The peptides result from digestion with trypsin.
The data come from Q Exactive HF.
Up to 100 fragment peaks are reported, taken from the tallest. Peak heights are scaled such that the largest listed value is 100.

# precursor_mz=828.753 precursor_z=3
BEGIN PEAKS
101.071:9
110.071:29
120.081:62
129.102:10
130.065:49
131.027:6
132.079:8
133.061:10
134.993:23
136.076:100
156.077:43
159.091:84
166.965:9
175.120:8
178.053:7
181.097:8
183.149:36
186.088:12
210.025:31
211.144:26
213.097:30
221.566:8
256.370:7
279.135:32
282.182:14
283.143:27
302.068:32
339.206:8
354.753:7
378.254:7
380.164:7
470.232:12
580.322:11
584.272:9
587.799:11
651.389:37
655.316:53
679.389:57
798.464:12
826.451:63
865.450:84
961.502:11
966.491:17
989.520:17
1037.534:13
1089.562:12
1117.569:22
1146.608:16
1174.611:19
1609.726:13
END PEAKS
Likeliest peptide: RTPPAGVFYQGWSATPIANGSLGH
Est. probability: 99%
Modifications: none
Formula: C113H166N32O32
Share of listed intensity explained: 72%
Bond coverage: 14 of 23
Neutral mass: 2483.237 Da
Termini: one end was not made by the enzyme
Peaks accounted for: 156.077 y1, 213.097 y2, 470.232 y5, 584.272 y6, 655.316 y7, 865.450 y9, 966.491 y10, 1037.534 y11, 580.322 b6, 679.389 b7, 826.451 b8, 989.520 b9, 1117.569 b10, 1174.611 b11, 587.799 b11++, 651.389 a7, 798.464 a8, 1146.608 a11, 183.149 internal PI-CO, 186.088 internal QG, 211.144 internal PI, 282.182 internal PIA, 101.071 imm Q, 110.071 imm H, 120.081 imm F, 136.076 imm Y, 159.091 imm W